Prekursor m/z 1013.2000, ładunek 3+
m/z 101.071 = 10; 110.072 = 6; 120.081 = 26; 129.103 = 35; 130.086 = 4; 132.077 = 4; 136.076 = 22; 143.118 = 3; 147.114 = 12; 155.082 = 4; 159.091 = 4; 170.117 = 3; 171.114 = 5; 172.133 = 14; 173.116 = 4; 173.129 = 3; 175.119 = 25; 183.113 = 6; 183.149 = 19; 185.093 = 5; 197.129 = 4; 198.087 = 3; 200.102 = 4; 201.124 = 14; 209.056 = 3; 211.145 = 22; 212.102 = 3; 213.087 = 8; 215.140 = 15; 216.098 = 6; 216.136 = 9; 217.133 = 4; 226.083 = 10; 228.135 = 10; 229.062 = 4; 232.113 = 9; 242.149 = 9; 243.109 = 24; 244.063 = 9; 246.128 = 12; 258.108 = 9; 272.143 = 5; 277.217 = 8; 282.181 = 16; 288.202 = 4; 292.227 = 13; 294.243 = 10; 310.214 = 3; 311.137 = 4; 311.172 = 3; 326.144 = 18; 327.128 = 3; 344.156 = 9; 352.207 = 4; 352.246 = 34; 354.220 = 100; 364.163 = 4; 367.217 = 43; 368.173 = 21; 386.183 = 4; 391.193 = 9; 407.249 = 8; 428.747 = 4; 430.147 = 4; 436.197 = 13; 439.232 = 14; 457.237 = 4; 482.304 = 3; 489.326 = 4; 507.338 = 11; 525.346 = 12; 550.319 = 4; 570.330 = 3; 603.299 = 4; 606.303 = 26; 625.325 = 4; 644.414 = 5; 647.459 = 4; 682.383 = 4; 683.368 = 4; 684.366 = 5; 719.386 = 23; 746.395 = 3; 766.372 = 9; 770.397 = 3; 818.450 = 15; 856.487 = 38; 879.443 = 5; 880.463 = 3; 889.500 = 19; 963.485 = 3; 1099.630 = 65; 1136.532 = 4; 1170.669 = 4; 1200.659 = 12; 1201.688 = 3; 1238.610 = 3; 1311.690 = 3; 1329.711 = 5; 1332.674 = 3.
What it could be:
  NQTLLYNLFDISQSAQTPIAVIGLTC[Carbamidomethyl]R via the M+1 peak (85%)
  NQTLLYNLFDISQSAQ[Deamidated]TPIAVIGLTC[Carbamidomethyl]R (5%)
Deamidation and a 13C precursor both add about 1 Da.
Mods: carbamidomethylation on C26; Molecular formula: C134H218N36O42S; Explained intensity: 32%; Cleavages seen: 11 of 26; Protein match: Origin recognition complex subunit 4 (ORC4, O43929)
Assignments (top candidate): 1099.630 y10, 606.303 y5, 120.081 imm F, 175.119 y1, 243.109 b2, 719.386 y6, 136.076 imm Y, 889.500 y8, 326.144 b3-H2O, 282.181 internal-PIA, 818.450 y7, 439.232 b4-H2O, 436.197 y3, 226.083 b2-NH3, 101.071 imm Q, 344.156 b3, 457.237 b4, 550.319 y10++, 327.128 b3-NH3, 570.330 b5

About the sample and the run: The origin of the sample is Homo sapiens. Sample details: material: peripheral blood mononuclear cells; treatment: untreated control; extract: nuclear proteins; method: Q Exactive LC-MS/MS. Proteins were digested with trypsin. Fragmented by HCD.